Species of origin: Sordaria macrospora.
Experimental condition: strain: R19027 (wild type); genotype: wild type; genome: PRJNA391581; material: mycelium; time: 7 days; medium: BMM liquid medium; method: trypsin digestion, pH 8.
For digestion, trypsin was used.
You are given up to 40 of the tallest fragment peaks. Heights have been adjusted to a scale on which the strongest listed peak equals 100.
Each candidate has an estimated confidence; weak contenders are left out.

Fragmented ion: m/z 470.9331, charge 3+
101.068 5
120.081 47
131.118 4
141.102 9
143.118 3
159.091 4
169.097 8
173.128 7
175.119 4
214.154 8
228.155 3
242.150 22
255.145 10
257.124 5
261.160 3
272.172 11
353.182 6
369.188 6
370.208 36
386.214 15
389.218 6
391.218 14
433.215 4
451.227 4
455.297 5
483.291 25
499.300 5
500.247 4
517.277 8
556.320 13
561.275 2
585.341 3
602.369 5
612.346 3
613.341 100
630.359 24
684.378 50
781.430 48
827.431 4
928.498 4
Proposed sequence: LQQIFPAGGINPR
Chance of being right: 99%
Chemical formula: C64H103N19O17
Explained intensity: 91%
Source protein: Uncharacterized protein (SMACR_00848, A0A8S9A496)
Residues: 337-349
Species: Sordaria macrospora
Measured neutral mass: 1409.777 Da
Residues whose order the peaks leave open: L1-Q2
Fragment matches:
F immonium: 120.081
internal PA-28: 141.102
internal PA: 169.097
y(1): 175.119
a(2): 214.154
b(2): 242.150
y(2)-17: 255.145
internal QQ: 257.124
internal IF: 261.160
y(2): 272.172
b(3)-17: 353.182
y(3)-17: 369.188
b(3): 370.208
y(3): 386.214
internal QIF: 389.218
y(8)^2: 391.218
a(4): 455.297
b(4): 483.291
y(4): 499.300
internal QQIF: 517.277
y(5): 556.320
a(5): 602.369
b(5)-18: 612.346
y(6): 613.341
b(5): 630.359
y(7): 684.378
y(8): 781.430
y(9): 928.498